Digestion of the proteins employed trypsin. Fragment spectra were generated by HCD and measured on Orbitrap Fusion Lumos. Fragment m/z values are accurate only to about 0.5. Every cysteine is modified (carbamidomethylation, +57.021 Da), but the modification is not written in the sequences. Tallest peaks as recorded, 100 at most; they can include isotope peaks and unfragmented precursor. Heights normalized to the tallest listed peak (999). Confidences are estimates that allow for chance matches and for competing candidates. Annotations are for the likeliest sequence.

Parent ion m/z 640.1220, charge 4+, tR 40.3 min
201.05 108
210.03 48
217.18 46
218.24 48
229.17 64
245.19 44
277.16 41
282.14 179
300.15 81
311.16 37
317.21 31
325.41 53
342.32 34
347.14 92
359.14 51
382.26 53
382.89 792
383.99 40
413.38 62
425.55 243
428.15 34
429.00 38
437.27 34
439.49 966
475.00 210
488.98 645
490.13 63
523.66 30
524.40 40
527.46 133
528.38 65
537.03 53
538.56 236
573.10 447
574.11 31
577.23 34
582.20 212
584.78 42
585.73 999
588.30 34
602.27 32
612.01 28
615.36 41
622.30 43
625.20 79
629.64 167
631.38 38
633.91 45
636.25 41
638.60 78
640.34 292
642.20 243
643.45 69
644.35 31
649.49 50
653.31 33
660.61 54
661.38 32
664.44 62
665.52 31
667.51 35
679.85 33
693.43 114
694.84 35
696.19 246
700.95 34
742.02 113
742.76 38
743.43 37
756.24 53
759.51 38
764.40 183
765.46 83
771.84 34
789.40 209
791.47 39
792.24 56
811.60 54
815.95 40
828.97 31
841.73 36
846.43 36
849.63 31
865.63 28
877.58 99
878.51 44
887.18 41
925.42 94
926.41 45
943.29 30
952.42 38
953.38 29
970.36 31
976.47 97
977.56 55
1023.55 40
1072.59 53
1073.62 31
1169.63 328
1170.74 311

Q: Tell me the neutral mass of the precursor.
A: It is 2556.459 Da, since (m/z − 1.00728) × 4 gives that value.

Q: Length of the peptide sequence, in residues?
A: Its length is 22 residues.

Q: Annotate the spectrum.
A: 201.05 -> y2-NH3; 218.24 -> y2; 300.15 -> y3-NH3; 317.21 -> y3; 382.89 -> b6(2+); 439.49 -> b7(2+); 488.98 -> b8(2+); 527.46 -> y5; 538.56 -> b9(2+); 582.20 -> b10(2+); 585.73 -> y10(2+); 629.64 -> b11-H2O(2+); 642.20 -> y11(2+); 649.49 -> b5; 664.44 -> y6; 665.52 -> y6 13C; 742.02 -> y13(2+); 764.40 -> b6; 765.46 -> b6 13C; 791.47 -> y14(2+); 811.60 -> y7; 877.58 -> b7; 878.51 -> b7 13C; 925.42 -> y8; 926.41 -> y8 13C; 976.47 -> b8; 977.56 -> b8 13C; 1072.59 -> y9; 1073.62 -> y9 13C; 1169.63 -> y10

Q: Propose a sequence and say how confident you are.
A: LIREHDLVVSLLPFNFHPLVAK (almost certain)

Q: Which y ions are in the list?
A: y2, y3, y5, y6, y7, y8, y9, y10, y11, y13 and y14.